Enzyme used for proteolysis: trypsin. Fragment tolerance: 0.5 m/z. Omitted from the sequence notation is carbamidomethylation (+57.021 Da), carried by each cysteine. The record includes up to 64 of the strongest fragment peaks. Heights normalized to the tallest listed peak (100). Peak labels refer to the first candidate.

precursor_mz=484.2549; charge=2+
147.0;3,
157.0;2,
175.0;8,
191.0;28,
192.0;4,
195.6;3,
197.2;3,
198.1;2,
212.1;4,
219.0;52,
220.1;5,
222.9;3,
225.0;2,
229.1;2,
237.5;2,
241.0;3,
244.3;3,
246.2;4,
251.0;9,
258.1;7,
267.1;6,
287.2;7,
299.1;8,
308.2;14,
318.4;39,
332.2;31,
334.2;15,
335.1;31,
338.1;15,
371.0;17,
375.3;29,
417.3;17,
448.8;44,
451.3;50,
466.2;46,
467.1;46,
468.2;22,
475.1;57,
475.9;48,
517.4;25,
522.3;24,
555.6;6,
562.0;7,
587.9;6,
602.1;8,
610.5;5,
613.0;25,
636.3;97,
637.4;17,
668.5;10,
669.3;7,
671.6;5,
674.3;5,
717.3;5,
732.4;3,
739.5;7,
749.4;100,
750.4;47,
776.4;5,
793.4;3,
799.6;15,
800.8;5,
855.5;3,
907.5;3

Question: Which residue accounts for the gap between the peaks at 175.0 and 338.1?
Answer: The separation is 163.1, consistent with methionine (M) with dioxidation at residue mass 163.0.

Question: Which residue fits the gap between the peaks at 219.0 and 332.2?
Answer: The step is 113.2; leucine or isoleucine (L/I) has residue mass 113.1 and matches it.

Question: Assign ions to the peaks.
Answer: 157.0 y1-H2O; 175.0 y1; 191.0 a2; 219.0 b2; 332.2 b3; 338.1 y2; 375.3 y6^2; 448.8 y7^2; 451.3 y3; 475.1 parent-H2O^2; 522.3 y4; 636.3 y5; 637.4 y5 isotope; 732.4 y6-NH3; 749.4 y6; 750.4 y6 isotope; 776.4 b7-NH3; 793.4 b7

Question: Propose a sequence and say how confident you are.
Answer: AFLNAIM[Dioxidation]R (fairly confident)

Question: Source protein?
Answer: Chromodomain-helicase-DNA-binding protein 5 (CHD5, Q8TDI0), residues 1431 to 1438; it is shared, with other genes numbering 1.

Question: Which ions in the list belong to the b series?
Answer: b2, b3 and b7.

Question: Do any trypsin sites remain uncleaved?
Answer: Zero missed sites.